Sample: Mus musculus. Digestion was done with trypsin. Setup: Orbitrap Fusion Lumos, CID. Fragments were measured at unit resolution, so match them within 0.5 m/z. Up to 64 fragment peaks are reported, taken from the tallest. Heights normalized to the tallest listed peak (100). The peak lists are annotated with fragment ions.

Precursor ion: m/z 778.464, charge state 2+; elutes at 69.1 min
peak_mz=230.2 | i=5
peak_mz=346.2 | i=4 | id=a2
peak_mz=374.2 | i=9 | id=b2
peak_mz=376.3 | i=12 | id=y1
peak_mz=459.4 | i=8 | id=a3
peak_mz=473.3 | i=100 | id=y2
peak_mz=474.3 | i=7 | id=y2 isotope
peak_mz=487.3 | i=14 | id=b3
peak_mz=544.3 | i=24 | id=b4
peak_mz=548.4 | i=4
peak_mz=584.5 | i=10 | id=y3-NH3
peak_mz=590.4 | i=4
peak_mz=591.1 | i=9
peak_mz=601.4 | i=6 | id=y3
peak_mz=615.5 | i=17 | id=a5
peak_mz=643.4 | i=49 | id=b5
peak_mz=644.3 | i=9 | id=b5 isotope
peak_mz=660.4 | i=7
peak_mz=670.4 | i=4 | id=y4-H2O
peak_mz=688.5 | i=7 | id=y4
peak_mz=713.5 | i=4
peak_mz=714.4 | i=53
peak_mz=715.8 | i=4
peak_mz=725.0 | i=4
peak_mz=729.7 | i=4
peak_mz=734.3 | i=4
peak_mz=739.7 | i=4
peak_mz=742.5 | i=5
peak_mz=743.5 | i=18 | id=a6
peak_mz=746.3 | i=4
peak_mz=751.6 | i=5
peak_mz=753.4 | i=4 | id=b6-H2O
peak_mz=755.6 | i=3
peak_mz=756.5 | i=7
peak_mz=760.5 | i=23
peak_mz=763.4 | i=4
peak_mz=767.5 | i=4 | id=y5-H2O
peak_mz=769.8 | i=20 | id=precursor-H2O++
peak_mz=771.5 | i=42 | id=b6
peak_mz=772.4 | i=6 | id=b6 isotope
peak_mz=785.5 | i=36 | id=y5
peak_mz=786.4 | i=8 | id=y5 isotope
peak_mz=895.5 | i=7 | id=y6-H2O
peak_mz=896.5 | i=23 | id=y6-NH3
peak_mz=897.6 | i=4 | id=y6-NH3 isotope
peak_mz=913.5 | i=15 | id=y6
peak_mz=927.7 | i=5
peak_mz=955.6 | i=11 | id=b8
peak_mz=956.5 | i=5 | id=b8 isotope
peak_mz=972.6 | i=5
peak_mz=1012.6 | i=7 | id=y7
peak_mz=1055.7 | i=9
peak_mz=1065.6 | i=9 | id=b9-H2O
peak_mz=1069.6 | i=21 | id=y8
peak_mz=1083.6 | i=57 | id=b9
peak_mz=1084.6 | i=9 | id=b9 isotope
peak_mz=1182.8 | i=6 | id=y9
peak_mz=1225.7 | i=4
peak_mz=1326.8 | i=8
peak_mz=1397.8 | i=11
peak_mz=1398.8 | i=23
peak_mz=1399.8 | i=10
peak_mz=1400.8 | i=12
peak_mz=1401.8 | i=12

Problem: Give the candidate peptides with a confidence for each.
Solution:
- [TMT6plex]-GSLGVQPSQPK[TMT6plex]	99%